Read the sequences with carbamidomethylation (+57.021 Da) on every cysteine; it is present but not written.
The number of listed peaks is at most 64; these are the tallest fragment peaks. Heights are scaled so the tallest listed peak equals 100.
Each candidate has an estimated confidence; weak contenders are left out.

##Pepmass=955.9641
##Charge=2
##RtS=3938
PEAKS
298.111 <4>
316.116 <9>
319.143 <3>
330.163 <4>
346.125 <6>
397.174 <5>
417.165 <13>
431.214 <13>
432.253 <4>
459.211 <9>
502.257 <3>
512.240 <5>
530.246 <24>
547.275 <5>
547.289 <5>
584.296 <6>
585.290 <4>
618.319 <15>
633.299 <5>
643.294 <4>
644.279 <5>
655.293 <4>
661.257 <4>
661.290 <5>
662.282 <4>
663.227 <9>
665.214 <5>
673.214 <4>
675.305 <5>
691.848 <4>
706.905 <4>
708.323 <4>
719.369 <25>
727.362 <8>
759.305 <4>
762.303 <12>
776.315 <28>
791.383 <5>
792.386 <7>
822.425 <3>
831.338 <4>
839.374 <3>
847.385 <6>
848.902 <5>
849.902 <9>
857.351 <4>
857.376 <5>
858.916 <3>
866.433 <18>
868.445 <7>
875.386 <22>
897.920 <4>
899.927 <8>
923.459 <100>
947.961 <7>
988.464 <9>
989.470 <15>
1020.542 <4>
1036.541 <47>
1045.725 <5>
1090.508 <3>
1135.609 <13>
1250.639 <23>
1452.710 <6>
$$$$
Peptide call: LTDEAMDVLGFTADEK[Formyl]K
Certainty: fairly confident
Elemental formula: C82H131N19O31S
Calculated monoisotopic mass: 1909.8979 Da
Bonds covered: 13 of 16
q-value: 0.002
Observed mass: 1909.914 Da
Residues the ladder does not order: L1-T2, E15-K17
Interpreted peaks: 316.12: DEA internal, 330.16: b3, 346.13: TDE internal, 417.17: TDEA internal, 431.21: a4, 432.25: y3, 459.21: b4, 502.26: a5, 512.24: b5-H2O, 530.25: b5, 547.28: y4, 618.32: y5, 633.30: a6, 661.29: b6, 719.37: y6, 776.32: b7, 791.38: y14²⁺, 848.90: y15²⁺, 857.38: b8-H2O, 866.43: y7, 875.39: b8, 923.46: y8, 988.46: b9, 1036.54: y9, 1135.61: y10, 1250.64: y11, 1452.71: y13

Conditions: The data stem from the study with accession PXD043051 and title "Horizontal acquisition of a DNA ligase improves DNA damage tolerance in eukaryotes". Derived from Adineta vaga. Sample details: material: whole animal soluble protein extract. The protease here was trypsin. Mass spectrometer used: timsTOF Pro.